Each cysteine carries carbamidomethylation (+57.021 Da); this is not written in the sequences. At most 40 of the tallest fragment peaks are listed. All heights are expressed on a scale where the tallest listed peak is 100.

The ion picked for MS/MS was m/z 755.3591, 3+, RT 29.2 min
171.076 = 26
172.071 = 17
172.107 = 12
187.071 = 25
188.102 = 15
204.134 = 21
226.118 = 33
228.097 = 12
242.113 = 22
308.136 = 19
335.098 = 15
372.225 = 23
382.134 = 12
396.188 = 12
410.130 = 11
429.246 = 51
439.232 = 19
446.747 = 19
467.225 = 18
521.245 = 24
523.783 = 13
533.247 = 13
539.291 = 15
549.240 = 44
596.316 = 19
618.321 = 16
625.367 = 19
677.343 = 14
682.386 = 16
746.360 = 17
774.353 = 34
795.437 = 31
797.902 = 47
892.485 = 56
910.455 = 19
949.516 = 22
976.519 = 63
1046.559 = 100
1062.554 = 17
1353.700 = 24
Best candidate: GENGSPGAP[Oxidation]GAP[Oxidation]GHPGPP[Oxidation]GPVGPAGK
Reliability: 70%
Neutral mass: 2263.055 Da
Peak assignments:
y12: 1046.559
y10: 892.485
y5: 429.246
y18 2+: 797.902
internal P[Oxidation]GAP[Oxidation]GH: 549.240
internal PGA: 226.118
y9: 795.437
internal P[Oxidation]G: 171.076
b2: 187.071
y15: 1353.700
y4: 372.225
y11: 949.516
internal GSP: 242.113
y2: 204.134
y21 2+: 910.455
y10 2+: 446.747
internal P[Oxidation]GH: 308.136
y7: 625.367
internal PGAP[Oxidation]GA: 467.225
internal NG: 172.071
y8: 682.386
y15 2+: 677.343
y12 2+: 523.783
internal PGAP[Oxidation]G: 396.188

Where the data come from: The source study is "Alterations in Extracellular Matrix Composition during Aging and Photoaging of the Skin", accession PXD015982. Species of origin: Homo sapiens. Experimental condition: material: skin, forearm (sun-exposed); extract: insoluble ECM fraction (CNBr digest). Enzymatic digestion was performed using trypsin. Data acquired on LTQ Orbitrap Velos.